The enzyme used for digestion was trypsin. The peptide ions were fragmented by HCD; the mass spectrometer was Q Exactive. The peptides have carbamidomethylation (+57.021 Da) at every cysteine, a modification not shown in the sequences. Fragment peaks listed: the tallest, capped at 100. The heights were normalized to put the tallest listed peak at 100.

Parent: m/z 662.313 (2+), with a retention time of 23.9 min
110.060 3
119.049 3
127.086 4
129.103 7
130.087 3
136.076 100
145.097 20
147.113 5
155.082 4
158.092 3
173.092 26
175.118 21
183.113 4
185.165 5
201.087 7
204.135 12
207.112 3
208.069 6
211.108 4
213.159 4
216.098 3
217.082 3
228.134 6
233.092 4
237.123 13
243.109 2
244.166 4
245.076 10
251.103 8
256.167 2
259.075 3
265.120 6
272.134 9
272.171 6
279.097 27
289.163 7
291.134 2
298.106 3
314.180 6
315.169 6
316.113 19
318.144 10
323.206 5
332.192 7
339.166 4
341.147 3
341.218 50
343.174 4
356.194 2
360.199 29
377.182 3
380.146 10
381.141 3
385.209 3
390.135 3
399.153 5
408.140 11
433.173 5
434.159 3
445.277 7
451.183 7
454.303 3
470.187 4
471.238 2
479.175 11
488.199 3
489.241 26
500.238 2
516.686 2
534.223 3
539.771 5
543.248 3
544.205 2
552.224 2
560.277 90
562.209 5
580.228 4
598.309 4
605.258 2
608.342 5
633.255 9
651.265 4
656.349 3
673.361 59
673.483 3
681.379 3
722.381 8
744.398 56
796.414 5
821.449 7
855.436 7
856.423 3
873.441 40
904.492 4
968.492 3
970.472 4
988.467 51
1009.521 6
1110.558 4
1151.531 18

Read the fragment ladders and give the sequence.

Neutral precursor mass: 1322.611 Da, from m/z 662.313 at charge 2+.

For the y series, read from the C-terminus and start from water plus a proton (19.018):
y1 175.118: +156.100 = R
y2 289.163: +114.045 = N
y3 360.199: +71.036 = A
y4 489.241: +129.042 = E
y5 560.277: +71.036 = A
y6 673.361: +113.084 = L/I
y7 744.398: +71.037 = A
y8 873.441: +129.043 = E
y9 988.467: +115.026 = D
y10 1151.531: +163.064 = Y
From the final y ion to the full peptide (MH+): 172.09 = a gap that could be A + T

b ladder, read from the N-terminal end, beginning with a proton (1.007):
b2 173.092: +172.085 = a gap that could be A + T
b4 451.183: +278.091 = a gap that could be D + Y, or F + M, or M + M(+15.99)
b5 580.228: +129.045 = E
b6 651.265: +71.037 = A

The steps fix [gap 172.085]YDEALAEANR, where a mass stands for residues that they leave open. I and L are not distinguished.

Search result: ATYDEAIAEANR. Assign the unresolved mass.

172.085 = AT (calculated 172.085)
Peptide mass: 1322.610 Da (calculated).

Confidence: high
Matched peaks:
175.12 → y1
289.16 → y2
360.20 → y3
489.24 → y4
560.28 → y5
673.36 → y6
744.40 → y7
873.44 → y8
988.47 → y9
1151.53 → y10
173.09 → b2
451.18 → b4
580.23 → b5
651.27 → b6
158.09 → y1-NH3
272.13 → y2-NH3
343.17 → y3-NH3
543.25 → y5-NH3
855.44 → y8-H2O
856.42 → y8-NH3
155.08 → b2-H2O
318.14 → b3-H2O
433.17 → b4-H2O
562.21 → b5-H2O
633.26 → b6-H2O
145.10 → a2
201.09 → int. EA
217.08 → int. DE-CO
237.12 → int. TY-CO
245.08 → int. DE
251.10 → int. YD-CO
256.17 → int. AIA
265.12 → int. TY
279.10 → int. YD
316.11 → int. DEA
380.15 → int. TYD
385.21 → int. EAIA
408.14 → int. YDE
479.18 → int. YDEA
136.08 → imm. Y